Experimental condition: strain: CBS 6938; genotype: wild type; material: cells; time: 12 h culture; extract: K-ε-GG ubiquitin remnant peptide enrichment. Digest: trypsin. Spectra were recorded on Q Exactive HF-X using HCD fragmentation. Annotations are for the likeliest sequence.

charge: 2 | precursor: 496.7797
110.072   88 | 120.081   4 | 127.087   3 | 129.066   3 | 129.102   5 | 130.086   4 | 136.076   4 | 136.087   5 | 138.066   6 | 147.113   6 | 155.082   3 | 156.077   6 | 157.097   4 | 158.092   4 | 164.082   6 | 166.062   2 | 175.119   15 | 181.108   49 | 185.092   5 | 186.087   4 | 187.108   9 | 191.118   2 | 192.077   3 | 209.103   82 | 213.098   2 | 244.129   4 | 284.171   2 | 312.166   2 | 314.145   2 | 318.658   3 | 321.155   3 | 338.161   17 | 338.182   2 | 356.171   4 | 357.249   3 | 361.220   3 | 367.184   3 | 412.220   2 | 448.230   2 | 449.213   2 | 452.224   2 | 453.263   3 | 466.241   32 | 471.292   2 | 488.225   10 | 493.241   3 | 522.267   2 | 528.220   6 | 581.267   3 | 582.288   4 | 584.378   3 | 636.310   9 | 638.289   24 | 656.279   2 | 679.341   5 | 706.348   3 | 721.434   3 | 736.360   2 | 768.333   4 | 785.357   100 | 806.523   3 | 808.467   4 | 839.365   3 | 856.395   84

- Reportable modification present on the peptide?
  Nope.

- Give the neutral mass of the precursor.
  With 1.00728 as the proton mass, (m/z − 1.00728) × 2 = 991.545 Da.

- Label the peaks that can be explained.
  110.072 → immonium H
636.310 → b6
147.113 → y1
185.092 → b2
129.102 → y1-H2O
157.097 → a2
244.129 → a3
130.086 → y1-NH3
808.467 → y7
318.658 → b6^2
453.263 → y8^2
367.184 → b7^2
357.249 → y3
584.378 → y5
361.220 → y6^2
721.434 → y6
471.292 → y4
522.267 → b5
452.224 → SHIN internal

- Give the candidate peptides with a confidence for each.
  SPSHINPLK
Conf.: 0.99
Likely interfering peptide: HAFGDQYR [z=2] - y1 175.119, b2 209.103, y2 338.182, b3 356.171, y3 466.241, b5 528.220, y4 581.267, y5 638.289, b6 656.279, y6 785.357, y7 856.395